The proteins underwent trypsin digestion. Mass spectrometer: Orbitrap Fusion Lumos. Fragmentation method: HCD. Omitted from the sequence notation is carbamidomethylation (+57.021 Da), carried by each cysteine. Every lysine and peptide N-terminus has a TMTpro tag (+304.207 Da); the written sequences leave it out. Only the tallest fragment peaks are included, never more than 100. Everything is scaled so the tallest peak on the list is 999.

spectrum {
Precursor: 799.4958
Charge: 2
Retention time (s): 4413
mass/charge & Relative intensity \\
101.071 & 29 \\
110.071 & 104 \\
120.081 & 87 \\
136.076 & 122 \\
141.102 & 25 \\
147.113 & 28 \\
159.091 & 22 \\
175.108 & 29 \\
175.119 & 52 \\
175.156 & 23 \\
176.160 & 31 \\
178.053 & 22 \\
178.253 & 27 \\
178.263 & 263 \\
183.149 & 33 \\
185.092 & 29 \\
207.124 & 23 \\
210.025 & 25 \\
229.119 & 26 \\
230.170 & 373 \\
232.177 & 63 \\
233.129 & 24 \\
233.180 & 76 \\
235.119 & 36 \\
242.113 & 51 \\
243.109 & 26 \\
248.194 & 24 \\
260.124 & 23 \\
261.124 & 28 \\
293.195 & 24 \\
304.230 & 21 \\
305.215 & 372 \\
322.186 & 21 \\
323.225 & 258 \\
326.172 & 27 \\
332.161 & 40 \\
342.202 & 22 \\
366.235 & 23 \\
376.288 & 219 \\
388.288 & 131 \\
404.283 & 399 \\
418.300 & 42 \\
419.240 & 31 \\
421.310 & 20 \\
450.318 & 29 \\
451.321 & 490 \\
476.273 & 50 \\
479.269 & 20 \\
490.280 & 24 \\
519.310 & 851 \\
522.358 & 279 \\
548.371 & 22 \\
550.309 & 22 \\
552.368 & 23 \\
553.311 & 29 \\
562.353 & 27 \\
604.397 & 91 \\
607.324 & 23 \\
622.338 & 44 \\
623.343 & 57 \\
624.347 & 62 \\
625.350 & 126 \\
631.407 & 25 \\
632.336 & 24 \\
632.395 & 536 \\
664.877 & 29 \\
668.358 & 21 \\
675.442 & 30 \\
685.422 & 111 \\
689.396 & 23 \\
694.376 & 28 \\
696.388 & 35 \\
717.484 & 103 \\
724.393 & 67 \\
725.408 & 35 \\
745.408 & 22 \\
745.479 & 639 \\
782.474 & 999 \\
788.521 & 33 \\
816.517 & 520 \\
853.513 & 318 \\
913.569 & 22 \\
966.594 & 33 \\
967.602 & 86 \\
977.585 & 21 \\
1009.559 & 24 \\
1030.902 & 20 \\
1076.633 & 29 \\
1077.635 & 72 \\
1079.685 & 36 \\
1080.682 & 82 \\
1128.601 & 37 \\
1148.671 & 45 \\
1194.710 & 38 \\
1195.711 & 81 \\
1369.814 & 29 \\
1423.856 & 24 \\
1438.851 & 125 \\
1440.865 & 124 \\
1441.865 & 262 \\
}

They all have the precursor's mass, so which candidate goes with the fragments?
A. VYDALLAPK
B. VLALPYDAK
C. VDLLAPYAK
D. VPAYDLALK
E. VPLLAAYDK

It is C, VDLLAPYAK.

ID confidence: 99%
Marked peaks:
y4	782.474
b2	519.310
b4	745.479
b3	632.395
b5	816.517
y1	451.321
b1	404.283
whole tag	305.215
y5	853.513
y2	522.358
a1	376.288
immonium Y	136.076
y3	685.422
a4	717.484
a3	604.397
APY internal	332.161
y8	1194.710
y7	1079.685
a5	788.521
y6	966.594
b7	1076.633
PY internal	261.124
DL internal	229.119
PY-CO internal	233.129
b6	913.569
DLL internal	342.202